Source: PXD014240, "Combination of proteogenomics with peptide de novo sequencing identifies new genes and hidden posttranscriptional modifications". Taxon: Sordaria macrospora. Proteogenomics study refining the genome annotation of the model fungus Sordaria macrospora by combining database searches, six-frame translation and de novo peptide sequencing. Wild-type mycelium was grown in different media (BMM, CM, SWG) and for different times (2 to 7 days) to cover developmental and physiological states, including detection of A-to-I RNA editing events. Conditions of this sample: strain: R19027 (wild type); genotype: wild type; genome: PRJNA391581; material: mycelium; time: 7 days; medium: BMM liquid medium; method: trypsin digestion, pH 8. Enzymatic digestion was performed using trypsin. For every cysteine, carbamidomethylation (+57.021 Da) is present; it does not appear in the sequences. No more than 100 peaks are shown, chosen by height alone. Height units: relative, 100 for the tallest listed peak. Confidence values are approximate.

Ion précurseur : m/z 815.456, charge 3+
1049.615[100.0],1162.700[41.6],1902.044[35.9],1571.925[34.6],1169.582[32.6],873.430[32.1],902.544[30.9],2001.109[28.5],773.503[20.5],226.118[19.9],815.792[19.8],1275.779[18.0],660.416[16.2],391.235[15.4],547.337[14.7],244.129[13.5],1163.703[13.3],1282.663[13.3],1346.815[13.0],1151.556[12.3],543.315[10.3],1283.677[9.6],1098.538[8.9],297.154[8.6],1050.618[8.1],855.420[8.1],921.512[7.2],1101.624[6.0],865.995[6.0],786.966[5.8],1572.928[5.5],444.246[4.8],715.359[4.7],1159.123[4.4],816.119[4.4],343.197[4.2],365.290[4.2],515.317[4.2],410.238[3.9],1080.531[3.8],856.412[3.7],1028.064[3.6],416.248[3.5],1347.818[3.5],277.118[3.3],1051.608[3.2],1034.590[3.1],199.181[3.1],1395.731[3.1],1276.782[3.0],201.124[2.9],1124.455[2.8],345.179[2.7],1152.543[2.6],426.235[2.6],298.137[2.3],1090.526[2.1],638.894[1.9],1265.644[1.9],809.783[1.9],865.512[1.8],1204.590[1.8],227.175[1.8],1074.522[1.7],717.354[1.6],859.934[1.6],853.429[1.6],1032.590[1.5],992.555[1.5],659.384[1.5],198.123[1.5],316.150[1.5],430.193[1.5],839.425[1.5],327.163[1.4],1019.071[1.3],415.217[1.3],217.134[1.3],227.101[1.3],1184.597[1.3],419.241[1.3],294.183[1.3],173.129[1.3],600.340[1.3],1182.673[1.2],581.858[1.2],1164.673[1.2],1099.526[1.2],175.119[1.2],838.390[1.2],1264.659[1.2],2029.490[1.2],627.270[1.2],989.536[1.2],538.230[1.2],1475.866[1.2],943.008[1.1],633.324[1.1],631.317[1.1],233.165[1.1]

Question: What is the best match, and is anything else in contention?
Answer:
* KDTVVGDGTPQALIFELLRPFK (confident, 99%)

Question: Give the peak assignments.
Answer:
TV-CO internal 173.129
LI-CO internal 199.181
TV internal 201.124
b2-H2O 226.118
b2-NH3 227.101
LI internal 227.175
b2 244.129
FE internal 277.118
y2 294.183
PQA internal 297.154
DTV-H2O internal 298.137
DTV internal 316.150
b3-H2O 327.163
b3 345.179
y3 391.235
PQAL internal 410.238
DTVV internal 415.217
a4 416.248
b4-H2O 426.235
b4 444.246
a5 515.317
b5 543.315
y4 547.337
y9 2+ 581.858
b6 600.340
b13-NH3 2+ 633.324
y5 660.416
b7 715.359
y6 773.503
p-NH3 3+ 809.783
b9-H2O 855.420
b9-NH3 856.412
y15 2+ 865.512
b9 873.430
y7 902.544
y17-NH3 2+ 943.008
y18-NH3 2+ 992.555
b19-NH3 2+ 1019.071
y8-NH3 1032.590
y8 1049.615
y8 isotope 1050.618
b11-H2O 1080.531
b11 1098.538
b12-H2O 1151.556
b12-NH3 1152.543
y9 1162.700
y9 isotope 1163.703
b12 1169.582
b13-H2O 1264.659
b13-NH3 1265.644
y10 1275.779
y10 isotope 1276.782
b13 1282.663
b13 isotope 1283.677
y11 1346.815
y11 isotope 1347.818
b14 1395.731
y13 1571.925
y13 isotope 1572.928
y17 1902.044
y18 2001.109